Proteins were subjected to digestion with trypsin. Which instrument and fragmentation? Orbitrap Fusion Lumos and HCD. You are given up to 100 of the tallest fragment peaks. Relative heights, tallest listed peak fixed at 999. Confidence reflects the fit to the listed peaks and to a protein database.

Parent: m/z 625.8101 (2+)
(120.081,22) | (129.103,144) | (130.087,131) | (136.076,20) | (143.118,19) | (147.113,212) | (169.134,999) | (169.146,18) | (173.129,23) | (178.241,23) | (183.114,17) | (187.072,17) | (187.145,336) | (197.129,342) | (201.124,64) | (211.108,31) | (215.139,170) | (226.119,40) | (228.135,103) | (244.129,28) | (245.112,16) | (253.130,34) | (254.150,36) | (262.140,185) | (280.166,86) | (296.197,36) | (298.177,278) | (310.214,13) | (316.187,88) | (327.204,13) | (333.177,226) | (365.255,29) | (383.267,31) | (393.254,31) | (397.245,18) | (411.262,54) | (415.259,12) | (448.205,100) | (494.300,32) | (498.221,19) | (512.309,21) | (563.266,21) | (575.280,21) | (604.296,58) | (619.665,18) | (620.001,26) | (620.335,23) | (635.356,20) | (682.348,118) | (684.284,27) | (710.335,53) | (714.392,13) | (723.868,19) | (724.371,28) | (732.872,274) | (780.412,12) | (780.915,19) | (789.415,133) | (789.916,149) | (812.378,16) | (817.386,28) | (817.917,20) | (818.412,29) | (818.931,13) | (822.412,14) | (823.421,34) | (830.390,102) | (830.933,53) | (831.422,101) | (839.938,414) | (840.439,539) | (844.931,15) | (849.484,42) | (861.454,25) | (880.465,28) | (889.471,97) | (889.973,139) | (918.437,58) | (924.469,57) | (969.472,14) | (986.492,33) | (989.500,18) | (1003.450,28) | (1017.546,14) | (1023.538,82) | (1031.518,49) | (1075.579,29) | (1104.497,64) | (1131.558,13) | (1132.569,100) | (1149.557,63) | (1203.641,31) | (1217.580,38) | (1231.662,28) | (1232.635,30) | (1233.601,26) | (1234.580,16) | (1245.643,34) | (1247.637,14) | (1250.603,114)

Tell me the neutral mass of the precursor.
Neutral mass = 2 × (m/z − 1.00728) = 1249.606 Da.

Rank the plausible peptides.
TYRPEGVDADK (fairly high)

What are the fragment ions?
129.10 y1-H2O+; 130.09 y1-NH3+; 136.08 imm. Y; 147.11 y1+; 244.13 y2-H2O+; 245.11 y2-NH3+; 262.14 y2+; 333.18 y3+; 448.21 y4+; 575.28 y10++; 604.30 y6+; 812.38 y8-H2O+; 830.39 y8+; 918.44 b8+; 969.47 y9-NH3+; 986.49 y9+; 1104.50 b10+; 1149.56 y10+; 1250.60 prec+

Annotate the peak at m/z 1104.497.
Peak at m/z 1104.497, assigned b10+: the first 10 residues (TYRPEGVDAD), charge 1+.